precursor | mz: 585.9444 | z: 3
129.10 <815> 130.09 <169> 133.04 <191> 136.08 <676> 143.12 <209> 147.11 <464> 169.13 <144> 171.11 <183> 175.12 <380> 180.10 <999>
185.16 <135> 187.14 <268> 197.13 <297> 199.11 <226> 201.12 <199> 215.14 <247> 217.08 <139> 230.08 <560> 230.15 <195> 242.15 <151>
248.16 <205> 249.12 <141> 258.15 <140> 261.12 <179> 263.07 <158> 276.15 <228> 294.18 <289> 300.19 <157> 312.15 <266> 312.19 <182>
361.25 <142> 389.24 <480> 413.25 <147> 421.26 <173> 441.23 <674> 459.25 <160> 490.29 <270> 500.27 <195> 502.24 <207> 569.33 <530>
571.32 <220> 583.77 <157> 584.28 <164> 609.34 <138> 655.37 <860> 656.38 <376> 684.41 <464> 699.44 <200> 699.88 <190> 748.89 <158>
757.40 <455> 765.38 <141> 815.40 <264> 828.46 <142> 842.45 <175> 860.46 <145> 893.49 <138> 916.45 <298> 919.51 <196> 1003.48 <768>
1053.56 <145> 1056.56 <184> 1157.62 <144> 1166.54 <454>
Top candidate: LM[+15.9949]DTLYSTC[+57.0215]PHFVR
Confidence: 99%
Other candidates: none
PTMs: oxidation on M2 and carbamidomethylation on C9
Theoretical neutral mass: 1754.8120 Da
Intensity explained: 29%
Bond coverage: 8 of 13
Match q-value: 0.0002
Observed mass: 1754.811 Da
Order not fixed by the main ion series: L1-M2, D3-L5, P10-H11, F12-V13
Ions assigned: y1 = 175.12 | y3 = 421.26 | y5 = 655.37 | y6 = 815.40 | y7 = 916.45 | y8 = 1003.48 | y8^2+ = 502.24 | y9 = 1166.54 | y9^2+ = 583.77 | b2 = 261.12 | b2-CH4SO = 197.13 | b3-CH4SO = 312.15 | imm C(cam) = 133.04 | imm Y = 136.08 | y9^2+ isotope = 584.28
Probable second peptide in the scan: AGIDLQTHTSIQEITK (3+, m/z 585.65): y1 = 147.11 | b3 = 242.15 | y2 = 248.16 | y3 = 361.25 | y4 = 490.29 | y8 = 919.51 | y9 = 1056.56 | y10 = 1157.62

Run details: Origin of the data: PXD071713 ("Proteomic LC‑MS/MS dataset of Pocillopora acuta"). The sample derives from Pocillopora acuta. The digesting enzyme was trypsin. MS instrument: Q Exactive HF | fragmentation: HCD.